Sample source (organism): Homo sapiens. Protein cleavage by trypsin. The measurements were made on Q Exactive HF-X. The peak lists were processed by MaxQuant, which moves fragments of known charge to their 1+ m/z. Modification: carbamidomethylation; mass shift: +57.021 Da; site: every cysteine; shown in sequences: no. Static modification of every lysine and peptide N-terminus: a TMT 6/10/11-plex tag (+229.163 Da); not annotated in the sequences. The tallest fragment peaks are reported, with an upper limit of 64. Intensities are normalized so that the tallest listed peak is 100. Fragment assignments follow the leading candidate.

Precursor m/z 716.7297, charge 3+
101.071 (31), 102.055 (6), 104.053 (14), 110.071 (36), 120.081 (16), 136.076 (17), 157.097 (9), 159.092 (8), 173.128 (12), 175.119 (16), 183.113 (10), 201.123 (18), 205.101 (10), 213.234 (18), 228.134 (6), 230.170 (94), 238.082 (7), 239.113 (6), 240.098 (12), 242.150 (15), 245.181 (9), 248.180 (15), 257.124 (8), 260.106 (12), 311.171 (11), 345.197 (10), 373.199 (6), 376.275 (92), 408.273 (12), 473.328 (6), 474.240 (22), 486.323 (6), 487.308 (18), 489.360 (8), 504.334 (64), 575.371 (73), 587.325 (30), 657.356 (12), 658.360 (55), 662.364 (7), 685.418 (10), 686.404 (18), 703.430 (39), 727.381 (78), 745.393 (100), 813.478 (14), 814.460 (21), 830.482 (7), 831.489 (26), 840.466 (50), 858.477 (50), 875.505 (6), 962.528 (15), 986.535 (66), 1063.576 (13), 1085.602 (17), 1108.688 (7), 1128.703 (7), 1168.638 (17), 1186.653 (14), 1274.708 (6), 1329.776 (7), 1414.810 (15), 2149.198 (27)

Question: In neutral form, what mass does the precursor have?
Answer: Subtract 1.00728 from the m/z and multiply the result by 3: 2147.167 Da.

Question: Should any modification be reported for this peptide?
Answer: No, none.

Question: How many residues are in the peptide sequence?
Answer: Length: 15 residues.

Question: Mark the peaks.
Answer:
| m/z | ion |
|---|---|
| 376.275 | y1 +K |
| 504.334 | y2 +Q |
| 575.371 | y3 +A |
| 703.430 | y4 +Q |
| 831.489 | y5 +Q |
| 962.528 | y6 +M |
| 1063.576 | y7 +T |
| 345.197 | b1 +D |
| 474.240 | b2 +E |
| 587.325 | b3 +L |
| 658.360 | b4 +A |
| 745.393 | b5 +S |
| 858.477 | b6 +L |
| 986.535 | b7 +Q |
| 1085.602 | b8 +V |
| 1186.653 | b9 +T |
| 486.323 | y2-H2O |
| 487.308 | y2-NH3 |
| 685.418 | y4-H2O |
| 686.404 | y4-NH3 |
| 814.460 | y5-NH3 |
| 727.381 | b5-H2O |
| 840.466 | b6-H2O |
| 1168.638 | b9-H2O |
| 830.482 | a6 |
| 173.128 | int. SL-CO |
| 183.113 | int. SL-H2O |
| 201.123 | int. SL |
| 228.134 | int. QV |
| 242.150 | int. LQ |
| 257.124 | int. QQ |
| 260.106 | int. MQ |
| 101.071 | imm. Q |
| 102.055 | imm. E |
| 104.053 | imm. M |
| 230.170 | whole tag |

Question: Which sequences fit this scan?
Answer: {"DELASLQVTMQQAQK": "99%"}

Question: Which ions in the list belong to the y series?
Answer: y1, y2, y3, y4, y5, y6 and y7.

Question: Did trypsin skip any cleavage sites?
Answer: No.

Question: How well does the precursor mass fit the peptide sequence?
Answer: Computed m/z 716.7293, giving +0.5 ppm error.

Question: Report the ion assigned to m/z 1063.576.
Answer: Ion: y7. m/z: 1063.576. Corresponds to the last 7 residues (TMQQAQK), charge 1+.